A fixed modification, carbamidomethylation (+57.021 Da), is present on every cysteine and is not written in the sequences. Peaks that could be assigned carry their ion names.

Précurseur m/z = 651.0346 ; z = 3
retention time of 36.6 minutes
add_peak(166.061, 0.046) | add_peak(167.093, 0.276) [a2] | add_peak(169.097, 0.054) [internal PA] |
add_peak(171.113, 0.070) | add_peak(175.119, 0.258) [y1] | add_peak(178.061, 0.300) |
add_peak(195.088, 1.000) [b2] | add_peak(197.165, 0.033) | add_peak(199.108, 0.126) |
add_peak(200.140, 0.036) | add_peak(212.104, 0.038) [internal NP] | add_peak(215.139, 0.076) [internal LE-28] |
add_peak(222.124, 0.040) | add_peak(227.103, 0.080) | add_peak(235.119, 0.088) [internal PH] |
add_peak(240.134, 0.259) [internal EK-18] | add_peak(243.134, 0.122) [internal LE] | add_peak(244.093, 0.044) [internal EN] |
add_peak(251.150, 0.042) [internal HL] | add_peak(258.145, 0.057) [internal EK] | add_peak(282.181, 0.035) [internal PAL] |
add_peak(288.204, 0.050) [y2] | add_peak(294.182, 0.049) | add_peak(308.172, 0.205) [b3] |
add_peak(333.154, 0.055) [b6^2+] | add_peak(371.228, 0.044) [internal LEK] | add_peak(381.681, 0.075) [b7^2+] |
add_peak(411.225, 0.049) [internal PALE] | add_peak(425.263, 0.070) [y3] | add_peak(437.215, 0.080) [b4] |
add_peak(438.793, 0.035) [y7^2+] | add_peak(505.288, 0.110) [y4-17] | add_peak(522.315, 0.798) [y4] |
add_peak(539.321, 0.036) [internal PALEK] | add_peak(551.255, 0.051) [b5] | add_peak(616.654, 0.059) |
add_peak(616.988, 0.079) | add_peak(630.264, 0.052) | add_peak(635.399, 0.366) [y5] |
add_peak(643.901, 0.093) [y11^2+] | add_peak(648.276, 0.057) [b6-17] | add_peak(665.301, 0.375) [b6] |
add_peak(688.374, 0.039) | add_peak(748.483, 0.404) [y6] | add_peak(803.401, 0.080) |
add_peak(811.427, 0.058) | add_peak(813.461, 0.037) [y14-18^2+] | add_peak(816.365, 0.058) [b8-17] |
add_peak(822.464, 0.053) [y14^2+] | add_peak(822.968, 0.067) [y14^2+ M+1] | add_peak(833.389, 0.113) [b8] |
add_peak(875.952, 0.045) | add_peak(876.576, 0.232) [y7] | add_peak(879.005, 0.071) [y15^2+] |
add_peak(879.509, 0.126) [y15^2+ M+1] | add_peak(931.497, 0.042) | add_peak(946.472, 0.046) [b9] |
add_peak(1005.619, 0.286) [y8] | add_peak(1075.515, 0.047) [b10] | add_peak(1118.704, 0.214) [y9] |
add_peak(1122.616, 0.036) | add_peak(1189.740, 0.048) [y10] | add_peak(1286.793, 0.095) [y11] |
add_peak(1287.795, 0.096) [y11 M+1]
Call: GHLENNPALEKLLPHIR (almost certain)
Modifications: none
Molecular formula: C87H143N27O24
Explained intensity: 84%
Bond coverage: 15 of 16
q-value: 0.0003
Organism: Homo sapiens
Precursor neutral mass: 1950.082 Da
Order not shown by the fragments: G1-H2

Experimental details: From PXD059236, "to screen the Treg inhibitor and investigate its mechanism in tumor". The sample was taken from Homo sapiens. 293T-RUNX1-Clu-Myc cells pretreated with MG132 (5 µM, 1 h), then Lac for 6 h; anti-RUNX1 or IgG immunoprecipitation, SDS-PAGE with silver staining, gel strips cut into 2 mm slices, in-gel digestion; Orbitrap Fusion Lumos LC-MS/MS. Cleavage enzyme: trypsin. Acquired on Orbitrap Fusion Lumos with HCD.